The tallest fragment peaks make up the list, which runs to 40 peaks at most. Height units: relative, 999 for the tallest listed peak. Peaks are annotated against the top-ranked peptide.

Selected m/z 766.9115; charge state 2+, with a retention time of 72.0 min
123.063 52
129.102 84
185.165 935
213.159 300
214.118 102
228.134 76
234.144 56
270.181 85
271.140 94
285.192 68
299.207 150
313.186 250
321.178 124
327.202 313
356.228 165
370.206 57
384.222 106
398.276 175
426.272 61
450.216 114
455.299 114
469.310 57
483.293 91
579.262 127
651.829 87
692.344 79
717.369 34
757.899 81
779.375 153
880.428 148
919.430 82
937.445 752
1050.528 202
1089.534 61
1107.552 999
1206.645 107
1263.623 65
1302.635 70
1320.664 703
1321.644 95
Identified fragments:
y1-H2O+ 129.102
a2+ 185.165
b2+ 213.159
internal GGV 214.118
internal IGG 228.134
y2+ 234.144
b3+ 270.181
internal GGVG 271.140
a4+ 299.207
y3+ 321.178
b4+ 327.202
a5+ 398.276
b5+ 426.272
y4+ 450.216
a6+ 455.299
b6+ 483.293
y5+ 579.262
y14-H2O++ 651.829
y6+ 692.344
y15++ 717.369
parent-H2O++ 757.899
y7+ 779.375
y8+ 880.428
y9-H2O+ 919.430
y9+ 937.445
y10+ 1050.528
y11-H2O+ 1089.534
y11+ 1107.552
y13+ 1263.623
y14-H2O+ 1302.635
y14+ 1320.664
Rank 1: VIGGVGLGTSLEESSK
Estimated confidence: 99%
Mods: none | Formula: C65H113N17O25 | Precursor error: -0.6 ppm | Share of listed intensity explained: 87% | Bond coverage: 14 of 15 | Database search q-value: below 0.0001 | Species: Bacillus subtilis

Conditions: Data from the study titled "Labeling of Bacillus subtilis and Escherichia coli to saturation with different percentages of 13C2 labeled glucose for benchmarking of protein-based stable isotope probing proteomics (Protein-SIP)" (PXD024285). Species in the dataset: Escherichia coli and Bacillus subtilis subsp. subtilis 6051-HGW. Recorded for this sample: strain: ATCC 6051; material: cells; medium: Bacillus minimal medium with glucose; treatment: glucose-2-13C labeling; dose: 0% 13C2 glucose (natural abundance). The protein sample was treated with trypsin for digestion. Instrument: Q Exactive Plus, HCD.